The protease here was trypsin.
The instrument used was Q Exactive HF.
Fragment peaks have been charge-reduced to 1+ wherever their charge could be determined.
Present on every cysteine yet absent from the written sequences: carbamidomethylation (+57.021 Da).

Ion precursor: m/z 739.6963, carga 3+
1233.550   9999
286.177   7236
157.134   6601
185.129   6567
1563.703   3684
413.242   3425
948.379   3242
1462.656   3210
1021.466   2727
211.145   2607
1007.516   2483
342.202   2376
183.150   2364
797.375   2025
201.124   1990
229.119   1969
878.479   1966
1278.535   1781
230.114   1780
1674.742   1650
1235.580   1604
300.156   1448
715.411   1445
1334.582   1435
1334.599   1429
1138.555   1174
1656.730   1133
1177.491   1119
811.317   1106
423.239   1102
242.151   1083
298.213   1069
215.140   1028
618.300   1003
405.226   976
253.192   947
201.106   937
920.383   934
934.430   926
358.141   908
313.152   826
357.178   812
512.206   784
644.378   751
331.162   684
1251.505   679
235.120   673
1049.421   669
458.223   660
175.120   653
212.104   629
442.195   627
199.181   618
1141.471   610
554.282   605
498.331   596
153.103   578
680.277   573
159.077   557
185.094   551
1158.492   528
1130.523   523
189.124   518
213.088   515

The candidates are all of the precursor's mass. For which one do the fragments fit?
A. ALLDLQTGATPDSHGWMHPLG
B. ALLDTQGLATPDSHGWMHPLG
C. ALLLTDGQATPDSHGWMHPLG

Final answer: A, ALLDLQTGATPDSHGWMHPLG.

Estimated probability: 0.99
What each peak is: 157.134 -> a2, 159.077 -> internal TG, 183.150 -> internal PL-CO, 185.094 -> internal PD-CO, 185.129 -> b2, 189.124 -> y2, 201.124 -> internal LD-CO, 211.145 -> internal PL, 212.104 -> internal QT-H2O, 213.088 -> internal PD, 229.119 -> internal LD, 230.114 -> internal QT, 235.120 -> internal HP, 242.151 -> internal LQ, 286.177 -> y3, 298.213 -> b3, 331.162 -> internal TGAT, 342.202 -> internal LLD, 357.178 -> internal DLQ, 405.226 -> y4-H2O, 413.242 -> b4, 423.239 -> y4, 458.223 -> internal DLQT, 512.206 -> internal HGWM, 554.282 -> y5, 680.277 -> internal PDSHGW, 797.375 -> y7, 934.430 -> y8, 1021.466 -> y9, 1233.550 -> y11, 1334.599 -> y12, 1462.656 -> y14, 1563.703 -> y15, 1674.742 -> y16-NH3